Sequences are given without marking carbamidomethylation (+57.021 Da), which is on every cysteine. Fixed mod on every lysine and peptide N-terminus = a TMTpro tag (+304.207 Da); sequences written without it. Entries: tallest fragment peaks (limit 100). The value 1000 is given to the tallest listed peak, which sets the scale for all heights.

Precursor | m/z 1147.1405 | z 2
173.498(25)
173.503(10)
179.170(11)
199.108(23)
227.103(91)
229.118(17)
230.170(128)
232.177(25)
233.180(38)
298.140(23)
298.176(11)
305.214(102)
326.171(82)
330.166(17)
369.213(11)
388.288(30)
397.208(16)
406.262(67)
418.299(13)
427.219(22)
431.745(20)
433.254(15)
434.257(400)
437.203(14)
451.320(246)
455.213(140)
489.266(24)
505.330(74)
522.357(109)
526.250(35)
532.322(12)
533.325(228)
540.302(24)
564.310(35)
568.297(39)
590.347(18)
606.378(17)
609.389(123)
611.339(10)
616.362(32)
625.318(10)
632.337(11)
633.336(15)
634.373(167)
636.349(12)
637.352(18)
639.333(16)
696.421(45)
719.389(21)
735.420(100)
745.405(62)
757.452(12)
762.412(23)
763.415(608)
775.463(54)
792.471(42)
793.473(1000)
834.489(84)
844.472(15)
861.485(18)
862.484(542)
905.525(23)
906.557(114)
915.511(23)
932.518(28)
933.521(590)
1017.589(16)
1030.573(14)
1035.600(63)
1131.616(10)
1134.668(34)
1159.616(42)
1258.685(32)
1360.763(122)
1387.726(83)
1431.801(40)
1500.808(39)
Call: EVTEVAPEVEIPSSAK
Probability: 99%
Could also be: n/a
Mods: only the fixed ones
Formula: C89[13C]14H171N19[15N]4O34
Mass error: -2.0 ppm
Explained intensity: 89%
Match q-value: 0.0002
Protein: Microtubule-associated protein (Map2, A0A8I6GHK9)
Precursor neutral mass: 2292.266 Da
Stretches of unproven order: none
Marked peaks:
793.473	y5
763.415	b4
933.521	b6
862.484	b5
434.257	b1
451.320	y1
533.325	b2
634.373	b3
455.213	internal PEVE
609.389	y3
1360.763	y10
906.557	y6
522.357	y2
305.214	intact tag
735.420	a4
227.103	internal PE
834.489	a5
1387.726	b10
326.171	internal PEV
505.330	a2
406.262	a1
1035.600	y7
745.405	b4-18
775.463	y5-18
696.421	y4
1159.616	b8
1431.801	y11
1500.808	b11
568.297	internal PEVEI
1134.668	y8
1258.685	b9
616.362	b3-18
199.108	internal PE-28
905.525	a6
915.511	b6-18
298.140	internal APE
427.219	internal EIPS
229.118	internal EV
330.166	internal VTE
606.378	a3
397.208	internal EVAP
1017.589	y7-18
844.472	b5-18
1030.573	b7
298.176	internal IPS
1131.616	a8

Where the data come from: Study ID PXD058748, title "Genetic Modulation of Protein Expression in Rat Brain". Derived from Rattus norvegicus. The protease here was trypsin. Fragmentation was carried out by HCD, with Orbitrap Fusion as the instrument.